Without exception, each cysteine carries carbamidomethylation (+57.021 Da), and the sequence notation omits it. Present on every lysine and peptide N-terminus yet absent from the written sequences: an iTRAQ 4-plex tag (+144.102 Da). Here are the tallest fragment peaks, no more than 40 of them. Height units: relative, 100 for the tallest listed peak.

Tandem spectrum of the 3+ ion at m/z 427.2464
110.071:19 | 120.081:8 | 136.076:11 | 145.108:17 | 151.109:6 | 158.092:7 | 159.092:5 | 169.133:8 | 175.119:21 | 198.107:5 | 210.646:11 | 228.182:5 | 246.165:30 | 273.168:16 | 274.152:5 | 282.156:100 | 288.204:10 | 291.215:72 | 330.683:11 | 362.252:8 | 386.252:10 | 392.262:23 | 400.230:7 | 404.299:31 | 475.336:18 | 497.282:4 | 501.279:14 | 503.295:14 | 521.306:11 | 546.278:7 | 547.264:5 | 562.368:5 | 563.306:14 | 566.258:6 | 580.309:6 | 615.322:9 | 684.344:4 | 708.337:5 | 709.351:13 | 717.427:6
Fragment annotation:
- 291.215: y1+
- 392.262: y2+
- 521.306: y3+
- 717.427: y5+
- 151.109: b1++
- 563.306: b3+
- 282.156: b3++
- 330.683: b4++
- 503.295: y3-H2O+
- 546.278: b3-NH3+
- 120.081: F immonium
- 145.108: tag ion
Top candidate: RFDPVETK
Est. probability: 0.99
Alternatives: none
Modifications: only the fixed ones; Calculated monoisotopic mass: 1278.7176 Da; Precursor error: -0.2 ppm; Share of listed intensity explained: 49%; Backbone bonds with an ion: 6 of 7; Protein's organism: Mus musculus; Measured neutral mass: 1278.717 Da; Order not fixed by the main ion series: F2-D3

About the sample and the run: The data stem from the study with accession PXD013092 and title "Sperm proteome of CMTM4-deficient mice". Sample source (organism): Mus musculus. Sample conditions: material: sperm; itraq mix: Cmtm4 knockout and wild type. Protease for the digest: trypsin. Acquired on Q Exactive.